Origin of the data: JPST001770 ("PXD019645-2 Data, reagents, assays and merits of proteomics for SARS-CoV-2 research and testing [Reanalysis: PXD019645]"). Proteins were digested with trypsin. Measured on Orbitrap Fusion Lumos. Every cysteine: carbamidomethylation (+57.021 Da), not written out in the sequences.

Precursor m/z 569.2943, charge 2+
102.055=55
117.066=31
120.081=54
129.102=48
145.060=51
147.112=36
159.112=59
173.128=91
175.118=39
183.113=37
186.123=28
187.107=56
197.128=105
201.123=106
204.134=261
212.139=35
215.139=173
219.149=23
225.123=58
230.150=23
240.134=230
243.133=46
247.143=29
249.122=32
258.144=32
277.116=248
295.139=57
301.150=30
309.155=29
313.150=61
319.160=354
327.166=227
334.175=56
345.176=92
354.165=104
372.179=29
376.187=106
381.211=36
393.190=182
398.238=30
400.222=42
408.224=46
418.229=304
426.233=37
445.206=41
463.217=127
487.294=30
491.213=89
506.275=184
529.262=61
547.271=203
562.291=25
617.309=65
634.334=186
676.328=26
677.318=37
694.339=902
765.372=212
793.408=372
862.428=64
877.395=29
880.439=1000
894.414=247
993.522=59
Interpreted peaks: 147.112 -> y1, 204.134 -> y2, 319.160 -> y3, 418.229 -> y4, 547.271 -> y5, 694.339 -> y6, 793.408 -> y7, 880.439 -> y8, 993.522 -> y9, 145.060 -> b2, 258.144 -> b3, 345.176 -> b4, 129.102 -> y1-H2O, 186.123 -> y2-H2O, 187.107 -> y2-NH3, 301.150 -> y3-H2O, 400.222 -> y4-H2O, 529.262 -> y5-H2O, 676.328 -> y6-H2O, 677.318 -> y6-NH3, 862.428 -> y8-H2O, 240.134 -> b3-H2O, 327.166 -> b4-H2O, 426.233 -> b5-H2O, 117.066 -> a2, 230.150 -> a3, 173.128 -> internal SI-CO, 183.113 -> internal SI-H2O, 201.123 -> internal SI, 219.149 -> internal VF-CO, 247.143 -> internal VF, 249.122 -> internal FE-CO, 277.116 -> internal FE, 334.175 -> internal SVF, 376.187 -> internal VFE, 463.217 -> internal SVFE, 491.213 -> internal FEVD, 102.055 -> Imm-E, 120.081 -> Imm-F
Proposed sequence: GSISVFEVDGK, 0.99
Modifications: none
Molecular formula: C50H80N12O18
Calculated mass: 1136.5714 Da
Error: +2.4 ppm
Intensity explained: 73%
Bond coverage: 9 of 10
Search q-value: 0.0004
Precursor neutral mass: 1136.574 Da
Order not shown by the fragments: G1-S2